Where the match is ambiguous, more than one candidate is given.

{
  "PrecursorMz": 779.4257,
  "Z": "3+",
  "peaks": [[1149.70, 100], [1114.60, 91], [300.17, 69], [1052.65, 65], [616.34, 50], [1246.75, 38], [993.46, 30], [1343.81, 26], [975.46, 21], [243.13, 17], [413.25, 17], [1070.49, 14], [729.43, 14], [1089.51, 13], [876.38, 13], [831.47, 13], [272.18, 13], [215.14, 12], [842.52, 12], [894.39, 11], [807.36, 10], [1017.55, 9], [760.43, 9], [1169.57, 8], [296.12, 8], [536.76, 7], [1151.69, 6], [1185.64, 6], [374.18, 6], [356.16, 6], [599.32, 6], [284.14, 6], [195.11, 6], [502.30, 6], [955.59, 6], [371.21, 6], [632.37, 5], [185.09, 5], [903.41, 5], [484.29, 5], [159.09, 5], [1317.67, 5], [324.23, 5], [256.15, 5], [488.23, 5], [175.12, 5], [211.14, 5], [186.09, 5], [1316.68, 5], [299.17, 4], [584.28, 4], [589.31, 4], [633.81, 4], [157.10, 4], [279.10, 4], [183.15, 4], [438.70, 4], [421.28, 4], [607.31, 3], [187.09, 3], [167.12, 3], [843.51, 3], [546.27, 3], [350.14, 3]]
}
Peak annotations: 175.12: y(1) +R | 616.34: y(6) | 729.43: y(7) +L | 842.52: y(8) +L | 955.59: y(9) +L | 1052.65: y(10) +P | 1149.70: y(11) +P | 1246.75: y(12) +P | 1343.81: y(13) +P | 185.09: b(2) +SP | 807.36: b(8) | 894.39: b(9) +S | 993.46: b(10) +V | 599.32: y(6)-17 | 876.38: b(9)-18 | 438.70: b(9)-18^2+ | 975.46: b(10)-18 | 488.23: b(10)-18^2+ | 536.76: b(11)-18^2+ | 1169.57: b(12)-18 | 633.81: b(13)-18^2+ | 157.10: a(2) | 167.12: internal-PP-28 | 183.15: internal-PL-28 | 195.11: internal-PP | 211.14: internal-PL | 324.23: internal-PLL | 421.28: internal-PPLL | 502.30: internal-PPPPL
Interpretation: SPSDPSHVSVPPPPLLLPAATTR (99%)
Formula: C105H170N28O32
Precursor error: +0.7 ppm
Intensity explained: 55%
Protein's organism: Homo sapiens
Observed mass: 2335.255 Da
Stretches of unproven order: S1-P2, S3-V8, P18-T22

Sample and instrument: The sample analysed here came from Homo sapiens. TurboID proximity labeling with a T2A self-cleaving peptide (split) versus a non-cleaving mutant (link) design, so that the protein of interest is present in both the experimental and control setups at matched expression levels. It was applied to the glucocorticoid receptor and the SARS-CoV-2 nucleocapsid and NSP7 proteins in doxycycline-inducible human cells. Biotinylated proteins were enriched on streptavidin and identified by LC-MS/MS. The sample: material: cells; extract: streptavidin pull-down of biotinylated proteins. Proteins were digested with trypsin. Measurements were performed with Q Exactive HF as the instrument. Charge deconvolution was applied to those fragments whose charge was readable.